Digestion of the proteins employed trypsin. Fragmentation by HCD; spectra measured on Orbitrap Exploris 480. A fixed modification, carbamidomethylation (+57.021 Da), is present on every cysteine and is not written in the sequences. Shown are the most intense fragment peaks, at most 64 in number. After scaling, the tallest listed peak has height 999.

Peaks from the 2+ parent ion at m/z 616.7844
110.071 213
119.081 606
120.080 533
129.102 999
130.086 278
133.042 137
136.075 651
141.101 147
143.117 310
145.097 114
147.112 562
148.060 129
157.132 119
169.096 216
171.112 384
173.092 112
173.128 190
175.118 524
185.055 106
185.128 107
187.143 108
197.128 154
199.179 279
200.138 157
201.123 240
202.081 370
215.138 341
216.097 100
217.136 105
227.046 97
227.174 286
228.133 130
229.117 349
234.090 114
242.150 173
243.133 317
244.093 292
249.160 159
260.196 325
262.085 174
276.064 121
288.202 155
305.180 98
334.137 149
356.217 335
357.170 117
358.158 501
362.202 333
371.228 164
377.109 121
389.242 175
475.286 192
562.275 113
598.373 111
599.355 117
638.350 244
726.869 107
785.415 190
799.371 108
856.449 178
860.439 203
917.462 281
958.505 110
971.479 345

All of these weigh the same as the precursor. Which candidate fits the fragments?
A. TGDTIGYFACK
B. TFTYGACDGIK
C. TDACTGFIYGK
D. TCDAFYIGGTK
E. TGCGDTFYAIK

Answer: D
Matching b and y ions: 1 for A, 2 for B, 2 for C, 10 for D and 2 for E.

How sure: 0.99
Fragment ions:
147.112: y1
305.180: y3
362.202: y4
475.286: y5
638.350: y6
785.415: y7
856.449: y8
971.479: y9
262.085: b2
377.109: b3
129.102: y1-H2O
130.086: y1-NH3
234.090: a2
216.097: internal GGT
228.133: internal IGG
334.137: internal DAF
120.080: imm. F
133.042: imm. C(cam)
136.075: imm. Y